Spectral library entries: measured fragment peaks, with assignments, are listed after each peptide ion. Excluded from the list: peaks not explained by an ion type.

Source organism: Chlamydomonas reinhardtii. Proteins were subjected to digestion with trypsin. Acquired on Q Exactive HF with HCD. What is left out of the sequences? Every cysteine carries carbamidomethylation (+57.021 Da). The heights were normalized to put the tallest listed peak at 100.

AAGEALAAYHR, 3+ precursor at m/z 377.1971
```text
moz=101.07; h=15; ion=AG-CO internal,
moz=102.06; h=15; ion=E immonium,
moz=110.07; h=56; ion=H immonium,
moz=115.09; h=100; ion=a(2),
moz=129.07; h=20; ion=AG internal,
moz=136.08; h=34; ion=Y immonium,
moz=143.08; h=45; ion=b(2),
moz=157.13; h=29; ion=AL-CO internal,
moz=158.09; h=14; ion=y(1)-NH3,
moz=159.08; h=26; ion=GE-CO internal,
moz=175.12; h=69; ion=y(1),
moz=185.13; h=20; ion=AL internal,
moz=187.07; h=65; ion=GE internal,
moz=201.09; h=12; ion=EA internal,
moz=258.11; h=58; ion=AGE internal,
moz=295.15; h=10; ion=y(2)-NH3,
moz=312.18; h=17; ion=y(2),
moz=329.14; h=13; ion=b(4),
moz=475.24; h=25; ion=y(3),
moz=546.28; h=51; ion=y(4),
moz=617.32; h=89; ion=y(5),
moz=730.40; h=24; ion=y(6),
moz=801.44; h=22; ion=y(7)
```
Probability correct: 99%

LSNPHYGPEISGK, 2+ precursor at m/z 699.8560
```text
moz=110.07; h=30; ion=H immonium,
moz=129.10; h=68; ion=y(1)-H2O,
moz=130.09; h=23; ion=y(1)-NH3,
moz=147.11; h=48; ion=y(1),
moz=173.13; h=17; ion=a(2),
moz=186.12; h=18; ion=y(2)-H2O,
moz=187.11; h=19; ion=y(2)-NH3,
moz=201.12; h=25; ion=b(2),
moz=204.13; h=74; ion=y(2),
moz=207.12; h=22; ion=PH-CO internal,
moz=235.12; h=84; ion=PH internal,
moz=291.17; h=100; ion=y(3),
moz=301.13; h=15; ion=HY internal,
moz=315.16; h=16; ion=b(3),
moz=404.25; h=30; ion=y(4),
moz=494.25; h=63; ion=y(9)(2+),
moz=521.28; h=22; ion=a(5),
moz=542.77; h=53; ion=y(10)(2+),
moz=549.28; h=23; ion=b(5),
moz=630.34; h=17; ion=y(6),
moz=643.31; h=15; ion=y(12)(2+),
moz=684.35; h=14; ion=a(6),
moz=687.37; h=74; ion=y(7),
moz=712.34; h=23; ion=b(6),
moz=850.43; h=75; ion=y(8),
moz=987.49; h=30; ion=y(9),
moz=995.47; h=25; ion=b(9),
moz=1084.54; h=41; ion=y(10)
```
Probability correct: 99%

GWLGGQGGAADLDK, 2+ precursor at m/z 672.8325
```text
moz=101.07; h=6; ion=Q immonium,
moz=129.07; h=3; ion=GA internal,
moz=129.10; h=24; ion=y(1)-H2O,
moz=130.09; h=3; ion=y(1)-NH3,
moz=147.11; h=9; ion=y(1),
moz=159.09; h=7; ion=W immonium,
moz=171.11; h=7; ion=LG internal,
moz=186.09; h=7; ion=GQ internal,
moz=216.11; h=40; ion=a(2),
moz=228.14; h=5; ion=LGG internal,
moz=243.11; h=4; ion=GGQ internal,
moz=244.11; h=100; ion=b(2),
moz=262.14; h=9; ion=y(2),
moz=356.19; h=5; ion=LGGQ internal,
moz=357.19; h=5; ion=b(3),
moz=375.22; h=9; ion=y(3),
moz=490.25; h=10; ion=y(4),
moz=561.29; h=11; ion=y(5),
moz=632.33; h=4; ion=y(6),
moz=689.34; h=9; ion=y(7),
moz=746.37; h=28; ion=y(8),
moz=857.40; h=4; ion=y(9)-NH3,
moz=931.45; h=10; ion=y(10),
moz=971.44; h=3; ion=y(11)-NH3,
moz=988.47; h=39; ion=y(11),
moz=1101.55; h=11; ion=y(12)
```
Probability correct: 99%

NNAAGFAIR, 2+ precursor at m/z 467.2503
```text
moz=120.08; h=29; ion=F immonium,
moz=158.09; h=17; ion=y(1)-NH3,
moz=175.12; h=73; ion=y(1),
moz=201.10; h=11; ion=a(2),
moz=212.07; h=51; ion=b(2)-NH3,
moz=229.09; h=84; ion=b(2),
moz=271.18; h=13; ion=y(2)-NH3,
moz=276.14; h=15; ion=AGF internal,
moz=283.10; h=26; ion=b(3)-NH3,
moz=300.13; h=35; ion=b(3),
moz=347.17; h=9; ion=AAGF internal,
moz=359.24; h=24; ion=y(3),
moz=506.31; h=15; ion=y(4),
moz=563.33; h=100; ion=y(5),
moz=634.37; h=91; ion=y(6),
moz=705.40; h=63; ion=y(7)
```
Probability correct: 99%

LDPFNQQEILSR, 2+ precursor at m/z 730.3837
```text
moz=101.07; h=13; ion=Q immonium,
moz=120.08; h=48; ion=F immonium,
moz=175.12; h=52; ion=y(1),
moz=201.12; h=21; ion=a(2),
moz=229.12; h=17; ion=b(2),
moz=245.13; h=49; ion=y(2)-NH3,
moz=262.15; h=47; ion=y(2),
moz=359.17; h=26; ion=PFN internal,
moz=375.23; h=37; ion=y(3),
moz=487.23; h=13; ion=PFNQ internal,
moz=488.32; h=25; ion=y(4),
moz=607.81; h=14; ion=y(10)-NH3(2+),
moz=616.33; h=66; ion=y(10)(2+),
moz=617.36; h=32; ion=y(5),
moz=745.42; h=41; ion=y(6),
moz=856.44; h=12; ion=y(7)-NH3,
moz=873.48; h=33; ion=y(7),
moz=970.50; h=19; ion=y(8)-NH3,
moz=987.52; h=100; ion=y(8),
moz=1134.59; h=41; ion=y(9),
moz=1231.66; h=25; ion=y(10)
```
Probability correct: 99%

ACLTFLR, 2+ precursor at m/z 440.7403
```text
moz=120.08; h=21; ion=F immonium,
moz=133.04; h=8; ion=C(cam) immonium,
moz=158.09; h=5; ion=y(1)-NH3,
moz=175.12; h=42; ion=y(1),
moz=204.08; h=29; ion=a(2),
moz=232.08; h=52; ion=b(2),
moz=271.18; h=14; ion=y(2)-NH3,
moz=288.20; h=9; ion=y(2),
moz=418.25; h=7; ion=y(3)-NH3,
moz=435.27; h=20; ion=y(3),
moz=536.32; h=81; ion=y(4),
moz=631.39; h=9; ion=y(5)-H2O,
moz=632.38; h=6; ion=y(5)-NH3,
moz=649.40; h=100; ion=y(5),
moz=809.43; h=6; ion=y(6)
```
Probability correct: 99%